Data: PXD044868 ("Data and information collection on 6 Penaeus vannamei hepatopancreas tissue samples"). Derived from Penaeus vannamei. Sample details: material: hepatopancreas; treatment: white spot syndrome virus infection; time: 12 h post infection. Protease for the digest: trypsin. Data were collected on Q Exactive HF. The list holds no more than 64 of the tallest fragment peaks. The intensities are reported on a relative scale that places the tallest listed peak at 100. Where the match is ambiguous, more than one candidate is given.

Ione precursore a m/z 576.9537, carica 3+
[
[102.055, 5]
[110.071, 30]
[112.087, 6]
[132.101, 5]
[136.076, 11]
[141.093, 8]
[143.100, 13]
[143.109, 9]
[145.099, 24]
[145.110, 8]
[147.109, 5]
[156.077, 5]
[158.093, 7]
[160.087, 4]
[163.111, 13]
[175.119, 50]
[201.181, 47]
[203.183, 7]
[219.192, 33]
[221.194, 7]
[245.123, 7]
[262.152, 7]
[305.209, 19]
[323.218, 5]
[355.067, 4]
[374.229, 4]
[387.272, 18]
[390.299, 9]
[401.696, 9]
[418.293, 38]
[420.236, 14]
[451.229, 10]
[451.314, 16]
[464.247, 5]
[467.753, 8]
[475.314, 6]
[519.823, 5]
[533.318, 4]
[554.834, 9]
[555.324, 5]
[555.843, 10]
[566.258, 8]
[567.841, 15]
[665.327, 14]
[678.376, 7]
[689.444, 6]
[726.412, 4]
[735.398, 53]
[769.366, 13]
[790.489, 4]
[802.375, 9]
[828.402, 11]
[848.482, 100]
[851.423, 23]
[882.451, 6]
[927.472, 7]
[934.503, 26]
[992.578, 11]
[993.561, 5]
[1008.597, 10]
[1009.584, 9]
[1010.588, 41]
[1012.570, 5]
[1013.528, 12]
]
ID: (+304.21)-SYSEGVHVDFER - firm, 99%
PTMs: an iTRAQ 8-plex tag on the N-terminus; Molecular formula: C69[13C]7H113N20[15N]O25; Calculated mass: 1727.8422 Da; Mass error: -1.7 ppm; Backbone bonds with an ion: 6 of 11; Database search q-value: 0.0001; Source protein: DUF885 domain-containing protein (C7M84_004121, A0A3R7MBE1); Taxon: Penaeus vannamei; Neutral mass: 1727.839 Da; Residues the ladder does not order: S1-G5, F10-E11
Annotated peaks:
[
[102.055, 5] immonium E
[110.071, 30] immonium H
[112.087, 6] immonium R-NH3
[132.101, 5] n/a
[136.076, 11] immonium Y
[141.093, 8] n/a
[143.100, 13] n/a
[143.109, 9] n/a
[145.099, 24] n/a
[145.110, 8] n/a
[147.109, 5] n/a
[156.077, 5] n/a
[158.093, 7] y1-NH3
[160.087, 4] n/a
[163.111, 13] n/a
[175.119, 50] y1
[201.181, 47] n/a
[203.183, 7] n/a
[219.192, 33] n/a
[221.194, 7] n/a
[245.123, 7] n/a
[262.152, 7] n/a
[305.209, 19] n/a
[323.218, 5] n/a
[355.067, 4] n/a
[374.229, 4] n/a
[387.272, 18] n/a
[390.299, 9] n/a
[401.696, 9] y6^2
[418.293, 38] n/a
[420.236, 14] n/a
[451.229, 10] y3
[451.314, 16] n/a
[464.247, 5] n/a
[467.753, 8] n/a
[475.314, 6] n/a
[519.823, 5] n/a
[533.318, 4] n/a
[554.834, 9] n/a
[555.324, 5] n/a
[555.843, 10] n/a
[566.258, 8] y4
[567.841, 15] n/a
[665.327, 14] y5
[678.376, 7] n/a
[689.444, 6] n/a
[726.412, 4] n/a
[735.398, 53] n/a
[769.366, 13] n/a
[790.489, 4] n/a
[802.375, 9] n/a
[828.402, 11] b5
[848.482, 100] n/a
[851.423, 23] n/a
[882.451, 6] n/a
[927.472, 7] b6
[934.503, 26] n/a
[992.578, 11] n/a
[993.561, 5] n/a
[1008.597, 10] n/a
[1009.584, 9] n/a
[1010.588, 41] n/a
[1012.570, 5] n/a
[1013.528, 12] n/a
]